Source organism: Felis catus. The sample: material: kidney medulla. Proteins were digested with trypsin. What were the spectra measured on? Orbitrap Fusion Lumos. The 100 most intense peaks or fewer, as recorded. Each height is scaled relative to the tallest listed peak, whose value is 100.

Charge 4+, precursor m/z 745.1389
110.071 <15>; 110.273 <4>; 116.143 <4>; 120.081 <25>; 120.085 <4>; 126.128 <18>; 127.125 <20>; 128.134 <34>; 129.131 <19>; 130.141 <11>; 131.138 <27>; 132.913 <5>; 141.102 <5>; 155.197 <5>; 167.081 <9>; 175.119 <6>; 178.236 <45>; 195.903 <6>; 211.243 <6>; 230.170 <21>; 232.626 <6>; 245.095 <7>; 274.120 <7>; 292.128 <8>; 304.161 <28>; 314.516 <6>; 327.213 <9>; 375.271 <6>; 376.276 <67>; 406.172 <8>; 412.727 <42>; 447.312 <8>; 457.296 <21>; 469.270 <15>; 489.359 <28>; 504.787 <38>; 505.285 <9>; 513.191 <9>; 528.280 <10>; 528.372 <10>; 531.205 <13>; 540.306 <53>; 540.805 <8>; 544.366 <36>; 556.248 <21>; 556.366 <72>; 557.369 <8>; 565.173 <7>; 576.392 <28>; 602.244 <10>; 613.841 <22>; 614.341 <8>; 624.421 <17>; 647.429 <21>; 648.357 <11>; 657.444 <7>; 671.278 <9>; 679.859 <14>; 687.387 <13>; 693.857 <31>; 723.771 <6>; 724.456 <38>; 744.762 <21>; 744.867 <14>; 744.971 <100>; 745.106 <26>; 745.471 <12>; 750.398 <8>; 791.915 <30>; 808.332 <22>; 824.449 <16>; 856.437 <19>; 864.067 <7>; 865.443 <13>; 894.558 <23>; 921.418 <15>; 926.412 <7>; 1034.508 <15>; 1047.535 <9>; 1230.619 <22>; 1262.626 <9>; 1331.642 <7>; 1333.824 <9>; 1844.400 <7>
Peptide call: (tmt)-LASGEHIAAFC(cam)LTEPSSGSDAASIK(tmt) [99%]
Mods: a TMT 6/10/11-plex tag on the N-terminus, carbamidomethylation on C11 and a TMT 6/10/11-plex tag on K25
Chemical formula: C123[13C]8H211N31[15N]2O43S
Bond coverage: 13 of 24
Protein match: Acyl-CoA dehydrogenase family member 9 (ACAD9, A0ABI7WV24)
Residues: 169-193
Species: Felis catus
Measured neutral mass: 2976.526 Da
Residues whose order the peaks leave open: L1-E5, T13-E14, P15-A21
Fragment assignments: 376.276 is y1, 489.359 is y2, 576.392 is y3, 647.429 is y4, 687.387 is b5, 824.449 is b6, 412.727 is b6²⁺, 469.270 is b7²⁺, 504.787 is b8²⁺, 540.306 is b9²⁺, 613.841 is b10²⁺, 693.857 is b11²⁺, 750.398 is b12²⁺, 865.443 is b14²⁺, 791.915 is b13-H2O²⁺, 856.437 is b14-H2O²⁺, 274.120 is int(C(cam)L), 531.205 is int(PSSGSD), 110.071 is H immonium, 120.081 is F immonium, 230.170 is whole tag, 126.128 is reporter, 127.125 is reporter, 128.134 is reporter, 129.131 is reporter, 130.141 is reporter, 131.138 is reporter, 505.285 is b8²⁺ isotope, 540.805 is b9²⁺ isotope, 614.341 is b10²⁺ isotope
Another precursor seems to contribute: (tmt)-AVGVPALGFSPM(ox)NC(cam)TPVLLHDHDER, charge 4, m/z 745.13; its peaks: 175.119 is y1, 304.161 is y2, 457.296 is b3, 556.248 is y4, 556.366 is b4, 671.278 is y5, 724.456 is b6, 808.332 is y6, 894.558 is b8, 921.418 is y7, 1034.508 is y8, 1230.619 is y10